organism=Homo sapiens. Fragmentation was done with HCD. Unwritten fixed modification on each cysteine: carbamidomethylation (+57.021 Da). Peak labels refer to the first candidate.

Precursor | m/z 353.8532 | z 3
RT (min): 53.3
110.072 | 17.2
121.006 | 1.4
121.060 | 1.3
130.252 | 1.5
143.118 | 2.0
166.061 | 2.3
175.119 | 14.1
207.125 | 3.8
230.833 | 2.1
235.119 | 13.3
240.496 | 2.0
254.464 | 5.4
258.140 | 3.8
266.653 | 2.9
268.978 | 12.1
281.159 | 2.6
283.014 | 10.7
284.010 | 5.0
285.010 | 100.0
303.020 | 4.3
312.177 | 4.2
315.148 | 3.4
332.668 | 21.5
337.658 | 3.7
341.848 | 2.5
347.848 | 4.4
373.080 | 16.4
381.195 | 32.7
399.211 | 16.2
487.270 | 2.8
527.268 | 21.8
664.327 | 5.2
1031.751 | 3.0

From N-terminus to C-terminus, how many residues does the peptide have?
A total of 9 residues.

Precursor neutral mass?
By the relation M = (m/z − 1.00728) × 3, M is 1058.538 Da.

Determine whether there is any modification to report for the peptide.
Negative.

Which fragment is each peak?
175.12 [y1 +R], 312.18 [y2 +H], 399.21 [y3 +S], 527.27 [y4 +Q], 664.33 [y5 +H], 332.67 [y5^2], 381.20 [y6^2 +P], 254.46 [y6^3], 281.16 [b3-18], 258.14 [b5-18^2], 347.85 [p-18^3], 207.13 [internal-PH-28], 235.12 [internal-PH], 110.07 [immonium H]

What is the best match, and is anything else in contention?
  QGLPHQSHR (prob. 0.99)